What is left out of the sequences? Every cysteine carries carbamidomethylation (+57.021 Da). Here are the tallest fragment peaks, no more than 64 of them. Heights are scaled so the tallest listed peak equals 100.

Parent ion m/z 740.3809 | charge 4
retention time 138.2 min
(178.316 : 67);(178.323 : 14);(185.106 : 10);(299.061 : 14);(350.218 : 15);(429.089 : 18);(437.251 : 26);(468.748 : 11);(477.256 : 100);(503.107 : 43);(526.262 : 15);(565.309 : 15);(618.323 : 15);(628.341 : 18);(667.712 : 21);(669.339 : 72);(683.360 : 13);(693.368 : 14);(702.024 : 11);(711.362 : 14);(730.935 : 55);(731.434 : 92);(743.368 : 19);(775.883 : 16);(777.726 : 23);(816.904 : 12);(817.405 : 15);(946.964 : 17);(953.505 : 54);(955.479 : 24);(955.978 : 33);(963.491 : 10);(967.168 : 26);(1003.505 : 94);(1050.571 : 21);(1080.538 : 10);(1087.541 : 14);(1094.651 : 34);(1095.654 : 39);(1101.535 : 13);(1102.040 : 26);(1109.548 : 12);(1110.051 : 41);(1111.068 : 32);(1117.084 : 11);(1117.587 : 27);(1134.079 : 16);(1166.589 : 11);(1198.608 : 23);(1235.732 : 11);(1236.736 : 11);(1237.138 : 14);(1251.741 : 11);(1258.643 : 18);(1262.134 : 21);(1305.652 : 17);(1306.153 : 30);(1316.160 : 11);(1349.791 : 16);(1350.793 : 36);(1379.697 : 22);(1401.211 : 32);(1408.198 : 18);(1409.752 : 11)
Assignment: KGFSQQKDDALWEVPYLPIDPADIGR
Confidence in the match: firm, 99%
Not ruled out: n/a
Modified residues: none; Molecular formula: C135H204N34O41; Error: +0.7 ppm; Intensity explained: 51%; Precursor neutral mass: 2957.494 Da
Peak assignments: 350.218 c3, 437.251 c4, 468.748 c8 2+, 477.256 y9 2+, 526.262 c9 2+, 565.309 c5, 618.323 c11 2+, 628.341 y6, 669.339 b17 3+, 693.368 c6, 711.362 c12 2+, 743.368 y7, 775.883 c13 2+, 777.726 b20 3+, 816.904 b14 2+, 817.405 b14 2+ M+1, 946.964 b16 2+, 953.505 y9, 955.479 c16 2+, 955.978 c16 2+ M+1, 1003.505 b17 2+, 1050.571 z10, 1117.084 c19 2+, 1117.587 c19 2+ M+1, 1134.079 z20 2+, 1258.643 c22 2+, 1262.134 z22 2+, 1305.652 z23 2+, 1306.153 z23 2+ M+1, 1316.160 c23 2+, 1401.211 c25 2+, 1409.752 z13

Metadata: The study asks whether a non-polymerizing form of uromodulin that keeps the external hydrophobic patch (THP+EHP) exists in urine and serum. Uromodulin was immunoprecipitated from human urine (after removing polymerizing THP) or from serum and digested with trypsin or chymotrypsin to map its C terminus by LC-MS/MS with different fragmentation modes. Conditions of this sample: organism: Homo sapiens; method: Orbitrap Fusion Lumos, trypsin digest, EThcD. Proteolysis: trypsin. The fragments were produced by EThcD.